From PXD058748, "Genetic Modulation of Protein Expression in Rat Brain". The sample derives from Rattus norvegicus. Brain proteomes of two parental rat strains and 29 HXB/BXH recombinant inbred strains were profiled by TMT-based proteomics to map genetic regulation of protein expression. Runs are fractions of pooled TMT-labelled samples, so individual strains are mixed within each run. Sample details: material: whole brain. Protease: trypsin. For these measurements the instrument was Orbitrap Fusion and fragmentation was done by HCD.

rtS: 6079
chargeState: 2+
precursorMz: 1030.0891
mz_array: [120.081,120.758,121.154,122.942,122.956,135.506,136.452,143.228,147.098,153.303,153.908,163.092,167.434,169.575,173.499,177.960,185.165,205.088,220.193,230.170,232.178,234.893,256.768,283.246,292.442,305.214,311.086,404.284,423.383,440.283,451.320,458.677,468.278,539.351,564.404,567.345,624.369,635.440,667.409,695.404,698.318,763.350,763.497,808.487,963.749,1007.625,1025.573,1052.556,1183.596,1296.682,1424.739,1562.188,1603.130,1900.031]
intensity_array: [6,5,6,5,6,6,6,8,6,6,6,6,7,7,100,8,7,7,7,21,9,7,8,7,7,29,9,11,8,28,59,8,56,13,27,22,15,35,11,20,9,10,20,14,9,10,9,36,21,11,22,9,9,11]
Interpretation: [TMTpro]-YVGALEDMLQALK[TMTpro]
Est. probability: 99%
Alternative assignments: none in contention
Calculated mass: 2058.1680 Da
Precursor error: -2.1 ppm
Taxon: Rattus norvegicus
Precursor neutral mass: 2058.164 Da
Annotation:
| m/z | ion |
|---|---|
| 305.214 | tag ion |
| 440.283 | a1 |
| 451.320 | y1 |
| 468.278 | b1 |
| 539.351 | a2 |
| 564.404 | y2 |
| 567.345 | b2 |
| 624.369 | b3 |
| 635.440 | y3 |
| 667.409 | a4 |
| 695.404 | b4 |
| 763.497 | y4 |
| 808.487 | b5 |
| 1007.625 | y6 |
| 1052.556 | b7 |
| 1183.596 | b8 |
| 1296.682 | b9 |
| 1424.739 | b10 |